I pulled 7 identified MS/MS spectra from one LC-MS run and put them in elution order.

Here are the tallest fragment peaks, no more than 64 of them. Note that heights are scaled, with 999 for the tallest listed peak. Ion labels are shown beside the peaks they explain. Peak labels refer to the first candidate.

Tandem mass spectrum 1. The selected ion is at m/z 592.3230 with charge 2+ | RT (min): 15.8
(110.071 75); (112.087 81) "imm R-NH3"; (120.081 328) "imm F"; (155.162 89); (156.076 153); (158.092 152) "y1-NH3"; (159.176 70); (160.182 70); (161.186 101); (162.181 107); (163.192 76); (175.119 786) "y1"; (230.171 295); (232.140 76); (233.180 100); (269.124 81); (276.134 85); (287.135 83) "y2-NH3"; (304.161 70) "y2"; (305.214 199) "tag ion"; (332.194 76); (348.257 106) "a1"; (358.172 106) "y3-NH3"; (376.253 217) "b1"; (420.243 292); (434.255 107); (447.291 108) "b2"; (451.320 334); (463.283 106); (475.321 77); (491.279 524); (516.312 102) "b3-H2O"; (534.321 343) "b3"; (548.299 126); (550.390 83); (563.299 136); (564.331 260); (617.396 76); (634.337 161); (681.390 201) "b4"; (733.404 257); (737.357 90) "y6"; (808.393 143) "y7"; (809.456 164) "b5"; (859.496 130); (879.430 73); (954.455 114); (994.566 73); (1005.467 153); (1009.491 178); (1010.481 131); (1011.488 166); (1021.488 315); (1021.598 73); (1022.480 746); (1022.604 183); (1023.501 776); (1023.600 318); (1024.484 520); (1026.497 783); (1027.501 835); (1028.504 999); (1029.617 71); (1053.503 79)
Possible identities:
1. (tmtpro)-AASFQAER 99%
Calculated monoisotopic mass: 1182.6318 Da | Error: -0.3 ppm | Intensity explained: 23% | Protein match: Lysine-specific demethylase 4B (KDM4B, O94953) | Observed mass: 1182.631 Da

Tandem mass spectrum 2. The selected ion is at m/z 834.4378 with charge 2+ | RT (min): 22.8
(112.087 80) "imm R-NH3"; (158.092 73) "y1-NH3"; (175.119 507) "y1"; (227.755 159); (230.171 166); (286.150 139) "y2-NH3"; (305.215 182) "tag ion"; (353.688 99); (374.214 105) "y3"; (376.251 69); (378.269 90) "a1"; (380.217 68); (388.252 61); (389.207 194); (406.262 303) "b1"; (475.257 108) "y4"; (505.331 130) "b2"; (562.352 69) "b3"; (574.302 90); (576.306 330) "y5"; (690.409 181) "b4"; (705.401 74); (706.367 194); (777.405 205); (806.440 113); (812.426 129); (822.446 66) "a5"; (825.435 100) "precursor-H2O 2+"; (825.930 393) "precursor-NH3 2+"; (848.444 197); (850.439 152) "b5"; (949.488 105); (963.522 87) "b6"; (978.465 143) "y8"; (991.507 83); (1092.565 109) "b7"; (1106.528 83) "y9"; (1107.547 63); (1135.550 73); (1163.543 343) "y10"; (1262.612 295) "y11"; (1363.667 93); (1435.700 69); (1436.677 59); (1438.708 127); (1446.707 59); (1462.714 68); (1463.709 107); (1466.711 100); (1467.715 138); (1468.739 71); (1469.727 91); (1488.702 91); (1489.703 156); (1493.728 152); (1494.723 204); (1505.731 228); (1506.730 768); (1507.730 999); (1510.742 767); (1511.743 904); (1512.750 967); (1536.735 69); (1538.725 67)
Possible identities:
1. (tmtpro)-TVGQC(cam)LETTAQR 99%
Calculated monoisotopic mass: 1666.8633 Da | Error: -1.4 ppm | Intensity explained: 32% | Protein match: Medium-chain acyl-CoA ligase ACSF2, mitochondrial (ACSF2, Q96CM8) | Observed mass: 1666.861 Da

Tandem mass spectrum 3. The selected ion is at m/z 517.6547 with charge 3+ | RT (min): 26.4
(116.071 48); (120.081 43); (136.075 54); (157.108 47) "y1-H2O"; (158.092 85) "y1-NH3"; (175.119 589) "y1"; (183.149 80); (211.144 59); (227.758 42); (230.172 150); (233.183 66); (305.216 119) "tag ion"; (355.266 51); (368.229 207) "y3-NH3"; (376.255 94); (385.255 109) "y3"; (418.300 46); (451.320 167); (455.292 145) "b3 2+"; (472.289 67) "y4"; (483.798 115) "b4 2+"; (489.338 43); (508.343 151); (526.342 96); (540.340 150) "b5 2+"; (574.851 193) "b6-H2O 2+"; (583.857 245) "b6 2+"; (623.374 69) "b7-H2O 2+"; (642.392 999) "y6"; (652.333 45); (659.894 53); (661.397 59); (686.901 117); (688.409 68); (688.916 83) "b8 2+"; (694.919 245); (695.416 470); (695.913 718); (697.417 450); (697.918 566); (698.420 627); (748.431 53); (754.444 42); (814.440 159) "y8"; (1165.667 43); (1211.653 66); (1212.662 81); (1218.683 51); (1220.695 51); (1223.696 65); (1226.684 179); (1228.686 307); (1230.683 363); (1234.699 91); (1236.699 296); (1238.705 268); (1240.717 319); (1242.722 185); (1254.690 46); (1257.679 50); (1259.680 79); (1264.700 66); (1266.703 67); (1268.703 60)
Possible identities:
1. (tmtpro)-K(tmtpro)GDGISPLR 99%
Calculated monoisotopic mass: 1549.9437 Da | Error: -0.9 ppm | Intensity explained: 31% | Protein match: Calmodulin-regulated spectrin-associated protein 2 (CAMSAP2, Q08AD1) | Observed mass: 1549.942 Da

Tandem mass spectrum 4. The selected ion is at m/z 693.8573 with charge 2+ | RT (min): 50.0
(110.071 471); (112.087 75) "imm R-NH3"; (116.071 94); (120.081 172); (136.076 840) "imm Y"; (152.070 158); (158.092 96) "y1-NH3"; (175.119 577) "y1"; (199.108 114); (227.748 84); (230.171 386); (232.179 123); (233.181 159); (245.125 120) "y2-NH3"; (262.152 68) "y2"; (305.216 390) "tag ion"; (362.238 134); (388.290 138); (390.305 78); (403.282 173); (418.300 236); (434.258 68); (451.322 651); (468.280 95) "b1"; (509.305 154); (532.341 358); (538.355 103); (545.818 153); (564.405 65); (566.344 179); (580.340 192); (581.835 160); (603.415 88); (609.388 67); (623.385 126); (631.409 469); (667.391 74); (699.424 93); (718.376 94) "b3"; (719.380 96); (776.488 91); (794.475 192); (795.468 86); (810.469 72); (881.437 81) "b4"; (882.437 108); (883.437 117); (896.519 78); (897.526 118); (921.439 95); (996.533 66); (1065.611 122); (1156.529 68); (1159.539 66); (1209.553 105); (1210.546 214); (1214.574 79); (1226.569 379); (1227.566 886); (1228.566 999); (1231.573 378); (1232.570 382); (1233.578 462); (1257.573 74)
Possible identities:
1. (tmtpro)-YYSYLMSR 90%
Calculated monoisotopic mass: 1385.6974 Da | Error: +1.9 ppm | Intensity explained: 18% | Protein match: Mitochondrial intermediate peptidase (MIPEP, Q99797) | Observed mass: 1385.700 Da

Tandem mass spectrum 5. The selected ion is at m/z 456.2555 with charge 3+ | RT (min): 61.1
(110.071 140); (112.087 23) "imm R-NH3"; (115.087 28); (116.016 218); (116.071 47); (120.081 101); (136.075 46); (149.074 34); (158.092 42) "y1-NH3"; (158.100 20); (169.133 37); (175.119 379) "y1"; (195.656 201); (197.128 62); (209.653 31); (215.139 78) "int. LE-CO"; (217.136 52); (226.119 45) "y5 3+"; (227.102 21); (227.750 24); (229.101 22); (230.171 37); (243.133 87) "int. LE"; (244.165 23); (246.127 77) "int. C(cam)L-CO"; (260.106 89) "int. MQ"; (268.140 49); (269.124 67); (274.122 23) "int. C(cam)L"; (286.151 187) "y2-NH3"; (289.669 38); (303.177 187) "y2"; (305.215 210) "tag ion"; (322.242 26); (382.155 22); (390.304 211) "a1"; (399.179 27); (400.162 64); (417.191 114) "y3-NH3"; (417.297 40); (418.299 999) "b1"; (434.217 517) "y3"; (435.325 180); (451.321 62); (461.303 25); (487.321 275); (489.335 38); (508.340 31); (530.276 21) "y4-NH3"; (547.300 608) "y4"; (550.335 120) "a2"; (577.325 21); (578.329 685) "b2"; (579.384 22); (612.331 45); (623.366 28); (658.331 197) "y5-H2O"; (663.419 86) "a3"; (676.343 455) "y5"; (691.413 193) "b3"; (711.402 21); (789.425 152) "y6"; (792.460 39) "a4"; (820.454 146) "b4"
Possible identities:
1. (tmtpro)-IC(cam)LEIMQR 99%
Calculated monoisotopic mass: 1365.7433 Da | Error: +1.0 ppm | Intensity explained: 73% | Protein match: Vigilin (HDLBP, Q00341) | Observed mass: 1365.745 Da

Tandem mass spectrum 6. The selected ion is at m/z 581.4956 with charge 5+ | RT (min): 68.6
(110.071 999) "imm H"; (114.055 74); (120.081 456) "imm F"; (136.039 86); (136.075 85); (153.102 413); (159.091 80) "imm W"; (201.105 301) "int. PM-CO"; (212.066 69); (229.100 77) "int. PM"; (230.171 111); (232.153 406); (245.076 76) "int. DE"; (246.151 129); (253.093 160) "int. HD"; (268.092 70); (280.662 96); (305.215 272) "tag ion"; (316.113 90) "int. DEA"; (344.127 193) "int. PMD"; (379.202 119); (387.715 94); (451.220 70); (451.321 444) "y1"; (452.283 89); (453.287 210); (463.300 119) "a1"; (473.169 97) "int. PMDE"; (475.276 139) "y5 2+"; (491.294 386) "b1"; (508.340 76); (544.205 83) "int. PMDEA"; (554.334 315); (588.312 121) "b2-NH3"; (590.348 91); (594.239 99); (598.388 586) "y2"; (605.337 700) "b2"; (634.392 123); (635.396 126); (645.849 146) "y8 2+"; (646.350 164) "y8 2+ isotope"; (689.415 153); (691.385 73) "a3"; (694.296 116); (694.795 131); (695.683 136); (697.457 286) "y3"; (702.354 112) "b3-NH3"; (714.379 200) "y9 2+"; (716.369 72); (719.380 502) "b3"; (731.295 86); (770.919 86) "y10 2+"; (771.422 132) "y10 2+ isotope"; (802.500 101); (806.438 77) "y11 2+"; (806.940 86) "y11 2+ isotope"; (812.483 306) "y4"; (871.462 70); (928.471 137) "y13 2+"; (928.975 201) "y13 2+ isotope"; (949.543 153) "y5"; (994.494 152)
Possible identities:
1. (tmtpro)-WNNTPMDEALHFGHHDVFK(tmtpro) 99%
Calculated monoisotopic mass: 2902.4470 Da | Error: -1.9 ppm | Intensity explained: 67% | Protein match: Glutaminase kidney isoform, mitochondrial (GLS, O94925) | Observed mass: 2902.442 Da

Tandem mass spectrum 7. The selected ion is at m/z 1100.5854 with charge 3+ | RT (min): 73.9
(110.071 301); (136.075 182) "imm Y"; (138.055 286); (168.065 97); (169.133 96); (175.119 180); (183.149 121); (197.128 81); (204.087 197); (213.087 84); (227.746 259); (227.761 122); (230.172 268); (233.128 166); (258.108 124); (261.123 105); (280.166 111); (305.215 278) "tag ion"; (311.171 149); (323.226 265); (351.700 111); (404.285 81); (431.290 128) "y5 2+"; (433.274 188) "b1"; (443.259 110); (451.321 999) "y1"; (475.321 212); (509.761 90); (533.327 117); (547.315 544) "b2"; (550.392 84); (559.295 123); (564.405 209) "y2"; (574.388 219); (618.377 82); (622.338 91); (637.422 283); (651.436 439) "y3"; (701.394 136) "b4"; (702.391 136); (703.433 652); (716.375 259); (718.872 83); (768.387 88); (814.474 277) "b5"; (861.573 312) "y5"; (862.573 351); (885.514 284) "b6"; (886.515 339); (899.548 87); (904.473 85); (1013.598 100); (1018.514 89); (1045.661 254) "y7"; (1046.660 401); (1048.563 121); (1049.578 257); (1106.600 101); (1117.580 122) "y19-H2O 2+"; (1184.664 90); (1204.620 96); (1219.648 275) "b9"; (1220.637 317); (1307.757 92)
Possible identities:
1. (tmtpro)-QNPGLAYGNPYSGIQESSSPSPLSIK(tmtpro) 90%
Calculated monoisotopic mass: 3298.7331 Da | Error: +0.4 ppm | Intensity explained: 36% | Protein match: Calcium-binding and coiled-coil domain-containing protein 2 (CALCOCO2, Q13137) | Observed mass: 3298.734 Da

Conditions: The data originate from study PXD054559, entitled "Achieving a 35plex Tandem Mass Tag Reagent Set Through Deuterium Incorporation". Derived from Homo sapiens. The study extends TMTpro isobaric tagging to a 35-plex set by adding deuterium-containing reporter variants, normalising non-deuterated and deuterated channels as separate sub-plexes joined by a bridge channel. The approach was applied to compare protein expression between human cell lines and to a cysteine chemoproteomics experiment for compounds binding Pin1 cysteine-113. The protein sample was treated with trypsin for digestion. Fragment ions were generated by HCD.